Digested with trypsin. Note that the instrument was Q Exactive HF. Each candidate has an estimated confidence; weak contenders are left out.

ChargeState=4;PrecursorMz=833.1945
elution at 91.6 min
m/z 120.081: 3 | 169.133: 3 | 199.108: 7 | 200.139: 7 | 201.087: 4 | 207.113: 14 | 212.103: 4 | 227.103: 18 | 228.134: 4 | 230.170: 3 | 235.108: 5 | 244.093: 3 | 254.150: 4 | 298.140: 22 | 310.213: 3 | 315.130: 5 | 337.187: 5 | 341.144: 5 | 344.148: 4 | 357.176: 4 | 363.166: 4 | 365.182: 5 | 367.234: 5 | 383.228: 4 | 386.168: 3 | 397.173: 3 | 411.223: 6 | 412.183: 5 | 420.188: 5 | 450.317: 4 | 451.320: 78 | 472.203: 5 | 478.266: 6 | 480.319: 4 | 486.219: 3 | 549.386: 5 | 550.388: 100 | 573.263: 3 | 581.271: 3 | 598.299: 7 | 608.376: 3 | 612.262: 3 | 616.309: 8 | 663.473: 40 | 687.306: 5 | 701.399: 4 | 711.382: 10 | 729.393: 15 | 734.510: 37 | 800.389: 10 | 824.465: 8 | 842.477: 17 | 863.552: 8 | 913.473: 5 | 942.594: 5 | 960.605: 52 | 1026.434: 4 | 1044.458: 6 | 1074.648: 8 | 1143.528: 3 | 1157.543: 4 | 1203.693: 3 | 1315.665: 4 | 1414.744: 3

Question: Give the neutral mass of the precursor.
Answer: Result 3328.749 Da; calc: (m/z − 1.00728) × 4.

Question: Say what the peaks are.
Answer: y1 at 451.320 | y2 at 550.388 | y3 at 663.473 | y4 at 734.510 | y5 at 863.552 | y6 at 960.605 | y7 at 1074.648 | y8 at 1203.693 | b2 at 235.108 | b3 at 363.166 | b4 at 420.188 | b6 at 616.309 | b7 at 729.393 | b8 at 842.477 | b14 at 1315.665 | b15 at 1414.744 | y6-18 at 942.594 | b6-18 at 598.299 | b7-18 at 711.382 | b8-18 at 824.465 | a2 at 207.113 | a7 at 701.399 | int(PE-28) at 199.108 | int(NI-28) at 200.139 | int(AE) at 201.087 | int(NP) at 212.103 | int(PE) at 227.103 | int(NI) at 228.134 | int(EN) at 244.093 | int(GPV) at 254.150 | int(PEA) at 298.140 | int(PVL) at 310.213 | int(AEN) at 315.130 | int(ENP) at 341.144 | int(EDV) at 344.148 | int(NIE) at 357.176 | int(GPVL) at 367.234 | int(AAEN) at 386.168 | int(PEAI) at 411.223 | int(AENP) at 412.183 | int(NIED) at 472.203 | int(PVLIG) at 480.319 | imm. F at 120.081

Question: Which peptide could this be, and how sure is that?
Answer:
#1 SFQGPVLIGSSQGGVNIEDVAAENPEAIVK[TMTpro] [near certain]

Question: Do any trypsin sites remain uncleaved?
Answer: There are none.

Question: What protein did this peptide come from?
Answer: Succinate--CoA ligase [ADP-forming] subunit beta, mitochondrial (Sucla2, A0A8I6A1U8), residues 178 to 207; it is shared, with other genes numbering 1.